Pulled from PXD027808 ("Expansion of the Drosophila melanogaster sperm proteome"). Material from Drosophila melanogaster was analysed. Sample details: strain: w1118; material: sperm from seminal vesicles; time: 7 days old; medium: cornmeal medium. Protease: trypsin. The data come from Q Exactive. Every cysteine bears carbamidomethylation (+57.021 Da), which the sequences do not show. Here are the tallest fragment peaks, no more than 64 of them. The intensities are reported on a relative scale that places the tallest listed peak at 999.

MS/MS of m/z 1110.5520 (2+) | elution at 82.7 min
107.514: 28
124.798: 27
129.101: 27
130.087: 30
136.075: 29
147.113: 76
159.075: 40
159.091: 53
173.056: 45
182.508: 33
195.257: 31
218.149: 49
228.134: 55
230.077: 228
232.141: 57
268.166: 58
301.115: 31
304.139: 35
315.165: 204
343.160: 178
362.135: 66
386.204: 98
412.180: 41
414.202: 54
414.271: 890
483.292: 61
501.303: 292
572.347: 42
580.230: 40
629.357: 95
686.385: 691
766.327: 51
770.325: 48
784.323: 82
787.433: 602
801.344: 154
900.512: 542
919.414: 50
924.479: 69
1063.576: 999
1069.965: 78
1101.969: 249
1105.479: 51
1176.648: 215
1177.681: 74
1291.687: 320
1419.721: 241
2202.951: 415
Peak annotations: 147.113 -> y1 | 414.271 -> y4 | 501.303 -> y5 | 572.347 -> y6 | 629.357 -> y7 | 686.385 -> y8 | 787.433 -> y9 | 900.512 -> y10 | 1063.576 -> y11 | 1176.648 -> y12 | 1291.687 -> y13 | 1419.721 -> y14 | 173.056 -> b2 | 230.077 -> b3 | 343.160 -> b4 | 414.202 -> b5 | 801.344 -> b8 | 129.101 -> y1-18 | 130.087 -> y1-17 | 483.292 -> y5-18 | 784.323 -> b8-17 | 315.165 -> a4 | 386.204 -> a5 | 159.075 -> internal AS | 228.134 -> internal GGI | 268.166 -> internal PGI | 136.075 -> imm. Y | 159.091 -> imm. W
Candidates, best first:
  DGGIASNWQDIYLTGGASPGIK, 99%
Error: +1.6 ppm | Matched intensity: 81% | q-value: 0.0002 | Organism: Drosophila melanogaster | Neutral mass: 2219.089 Da